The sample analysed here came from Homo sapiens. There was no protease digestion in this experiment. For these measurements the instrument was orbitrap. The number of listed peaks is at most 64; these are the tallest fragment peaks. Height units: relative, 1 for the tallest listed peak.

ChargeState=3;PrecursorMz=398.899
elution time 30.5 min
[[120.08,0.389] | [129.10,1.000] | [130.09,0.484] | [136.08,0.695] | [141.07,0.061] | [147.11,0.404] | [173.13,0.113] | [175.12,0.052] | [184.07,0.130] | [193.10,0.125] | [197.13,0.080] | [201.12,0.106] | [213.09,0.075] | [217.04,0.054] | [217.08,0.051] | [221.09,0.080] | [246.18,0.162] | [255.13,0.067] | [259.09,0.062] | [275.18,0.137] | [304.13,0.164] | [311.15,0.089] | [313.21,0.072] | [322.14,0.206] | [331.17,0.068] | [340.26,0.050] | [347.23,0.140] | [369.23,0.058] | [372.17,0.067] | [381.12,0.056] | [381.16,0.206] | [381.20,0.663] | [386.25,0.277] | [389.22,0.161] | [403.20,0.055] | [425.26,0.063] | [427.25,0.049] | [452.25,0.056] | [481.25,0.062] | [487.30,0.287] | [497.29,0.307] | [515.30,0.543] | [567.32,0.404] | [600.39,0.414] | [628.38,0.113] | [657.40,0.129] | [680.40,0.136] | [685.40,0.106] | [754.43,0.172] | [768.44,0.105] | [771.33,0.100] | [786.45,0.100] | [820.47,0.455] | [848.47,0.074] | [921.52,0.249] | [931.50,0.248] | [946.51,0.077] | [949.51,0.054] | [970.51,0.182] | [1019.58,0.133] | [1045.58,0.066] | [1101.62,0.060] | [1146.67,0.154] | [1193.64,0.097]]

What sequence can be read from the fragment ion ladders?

Precursor (3+) at m/z 398.899: neutral mass 1193.675 Da.

Reading the y ions from the C-terminus, with water plus a proton (19.018) as the start:
y1 147.11: +128.09 = K
y2 246.18: +99.07 = V
y3 347.23: +101.05 = T
y5 567.32: +220.09 = maybe G + Y; order not shown
y6 680.40: +113.08 = L/I
From the last y ion up to MH+: 514.28 = a gap (residues unknown)

b series, N-terminal end first, starting from the mass of a proton (1.007):
b 386.25: +385.24 = a gap (residues unknown)
b 515.30: +129.05 = E
b 628.38: +113.08 = L/I
b 685.40: +57.02 = G
b 848.47: +163.07 = Y
b 949.51: +101.04 = T
Delta (MH+ - H2O - last b): 227.16 = maybe K + V; order not shown

That gives [gap 385.24]ELGYTVK; these steps do not settle the rest. Leu and Ile weigh the same, so both are written L.

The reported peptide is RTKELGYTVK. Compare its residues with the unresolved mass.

The gap of 385.24 is RTK, calculated 385.244.
Peptide mass: 1193.677 Da (calculated).

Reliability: firm, 99%
Explained peaks: y1-H2O 129.10; y1-NH3 130.09; imm(Y) 136.08; y1 147.11; y2 246.18; int. GYT-H2O 304.13; int. GYT 322.14; y3 347.23; b3-NH3 369.23; b3 386.25; a4 487.30; b4-H2O 497.29; b4 515.30; y5 567.32; a5 600.39; b5 628.38; a6 657.40; y6 680.40; b6 685.40; a7 820.47; b7 848.47; a8 921.52; b8-H2O 931.50; b8 949.51